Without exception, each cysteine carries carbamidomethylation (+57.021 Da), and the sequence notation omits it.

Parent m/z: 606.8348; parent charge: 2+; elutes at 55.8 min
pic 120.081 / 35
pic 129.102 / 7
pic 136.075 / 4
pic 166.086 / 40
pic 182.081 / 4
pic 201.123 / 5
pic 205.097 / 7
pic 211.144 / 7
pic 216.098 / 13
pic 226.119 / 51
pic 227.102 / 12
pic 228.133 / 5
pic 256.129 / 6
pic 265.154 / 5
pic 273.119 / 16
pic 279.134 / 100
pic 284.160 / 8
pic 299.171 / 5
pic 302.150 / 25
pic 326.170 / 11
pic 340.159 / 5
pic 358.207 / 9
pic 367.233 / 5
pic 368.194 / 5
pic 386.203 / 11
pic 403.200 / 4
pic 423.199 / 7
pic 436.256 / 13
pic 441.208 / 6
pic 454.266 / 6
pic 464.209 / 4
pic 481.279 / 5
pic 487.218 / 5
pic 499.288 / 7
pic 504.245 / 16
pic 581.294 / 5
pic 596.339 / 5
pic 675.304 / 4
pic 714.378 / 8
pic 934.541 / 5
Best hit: SQGLLPLPQPY
Certainty: near certain
Competing matches: none
PTMs: none | Elemental formula: C57H89N13O16 | Mass error: +0.0 ppm | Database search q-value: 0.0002 | Protein: RNA-binding protein 10 (RBM10, P98175) | Organism: Homo sapiens | Measured neutral mass: 1211.655 Da
Peaks accounted for:
279.13: y(2)+
226.12: int(PQ)
504.25: y(4)+
273.12: b(3)+
216.10: b(2)+
436.26: int(PLPQ)
386.20: b(4)+
358.21: a(4)+
714.38: y(6)+
499.29: b(5)+
211.14: int(LP)
299.17: int(QGL)
596.34: b(6)+
368.19: b(4)-H2O+
481.28: b(5)-H2O+
487.22: y(4)-NH3+
934.54: b(9)+
136.08: imm(Y)
182.08: y(1)+

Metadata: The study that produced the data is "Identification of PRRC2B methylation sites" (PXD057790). The biological material was derived from Homo sapiens. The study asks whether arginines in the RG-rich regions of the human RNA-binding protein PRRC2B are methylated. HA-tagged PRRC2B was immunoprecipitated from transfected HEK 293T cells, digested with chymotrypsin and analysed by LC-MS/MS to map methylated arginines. Sample details: strain: HEK 293T; extract: chymotrypsin digest. The protein sample was treated with chymotrypsin for digestion. Data were collected with HCD fragmentation on Q Exactive.